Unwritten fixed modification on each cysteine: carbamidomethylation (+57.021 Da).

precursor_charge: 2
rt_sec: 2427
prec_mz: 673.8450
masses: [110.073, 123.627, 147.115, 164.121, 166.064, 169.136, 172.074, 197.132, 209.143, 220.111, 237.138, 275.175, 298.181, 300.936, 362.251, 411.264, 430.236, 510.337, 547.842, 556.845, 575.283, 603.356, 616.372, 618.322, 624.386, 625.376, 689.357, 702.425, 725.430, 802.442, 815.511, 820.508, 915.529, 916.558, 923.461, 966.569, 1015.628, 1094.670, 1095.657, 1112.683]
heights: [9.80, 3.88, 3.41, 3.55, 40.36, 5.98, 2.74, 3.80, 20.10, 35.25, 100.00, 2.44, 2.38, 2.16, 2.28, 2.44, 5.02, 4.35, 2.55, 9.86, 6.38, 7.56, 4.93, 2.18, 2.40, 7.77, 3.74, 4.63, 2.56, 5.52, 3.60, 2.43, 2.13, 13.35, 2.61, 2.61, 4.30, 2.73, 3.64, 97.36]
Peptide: GNMEIIASTPGEK, probable
Formula: C56H95N15O21S | Calculated monoisotopic mass: 1345.6548 Da | Mass error: +15.3 ppm | Explained intensity: 6% | Cleavages seen: 7 of 12 | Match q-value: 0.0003 | Source protein: Mannose-6-phosphate isomerase (manA, A0A1D2LZA3) | Organism: Brochothrix thermosphacta | Residues whose order the peaks leave open: G1-N2, M3-E4, S8-T9, P10-E12
Interpreted peaks: 147.115 y1, 430.236 y4, 618.322 y6, 689.357 y7, 802.442 y8, 915.529 y9, 172.074 b2

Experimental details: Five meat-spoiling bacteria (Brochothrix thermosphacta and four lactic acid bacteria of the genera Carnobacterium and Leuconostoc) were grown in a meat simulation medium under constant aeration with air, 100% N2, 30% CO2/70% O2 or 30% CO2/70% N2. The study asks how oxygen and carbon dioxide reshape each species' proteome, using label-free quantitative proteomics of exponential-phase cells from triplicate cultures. Conditions of this sample: material: bacterial cells; medium: meat simulation medium; time: exponential growth phase. Cleavage enzyme: trypsin. MS2 spectra: HCD, acquired on Q Exactive HF-X.